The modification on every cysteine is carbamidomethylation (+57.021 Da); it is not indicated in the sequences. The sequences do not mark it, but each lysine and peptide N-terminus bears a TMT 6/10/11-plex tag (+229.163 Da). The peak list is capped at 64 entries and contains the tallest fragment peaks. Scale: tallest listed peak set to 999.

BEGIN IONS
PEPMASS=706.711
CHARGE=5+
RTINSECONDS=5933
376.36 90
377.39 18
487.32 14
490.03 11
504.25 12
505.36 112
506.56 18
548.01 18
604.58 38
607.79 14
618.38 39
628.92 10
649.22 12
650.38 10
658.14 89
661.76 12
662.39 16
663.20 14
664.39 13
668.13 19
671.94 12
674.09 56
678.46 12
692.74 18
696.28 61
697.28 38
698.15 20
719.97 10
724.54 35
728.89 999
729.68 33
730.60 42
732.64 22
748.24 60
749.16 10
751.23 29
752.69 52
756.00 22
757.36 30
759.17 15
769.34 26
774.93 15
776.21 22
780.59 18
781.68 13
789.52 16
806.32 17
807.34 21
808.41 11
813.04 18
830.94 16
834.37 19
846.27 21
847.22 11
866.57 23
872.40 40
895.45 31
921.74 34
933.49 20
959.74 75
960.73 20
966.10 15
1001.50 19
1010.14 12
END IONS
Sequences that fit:
  MADHLEGLS[Phospho]S[Phospho]DDEETSTDITNFNLEK (favoured)
Precursor neutral mass: 3528.519 Da
Fragment assignments: y1 at 376.36; y1 iso1 at 377.39; y2 at 505.36; y2 iso1 at 506.56; y8++ at 604.58; y3 at 618.38; b11-H3PO4++ at 724.54; y4 at 732.64; y11++ at 756.00; b13-H3PO4++ at 846.27; b13++ at 895.45

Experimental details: The sample is from Homo sapiens. Recorded for this sample: strain: HEK293T; material: cells; extract: phosphopeptide enrichment (Fe-NTA); fraction: 5. enzyme=trypsin. Instrument used: Orbitrap Fusion Lumos. Fragmentation used: CID. Fragment masses are of low resolution, good to about 0.5 m/z.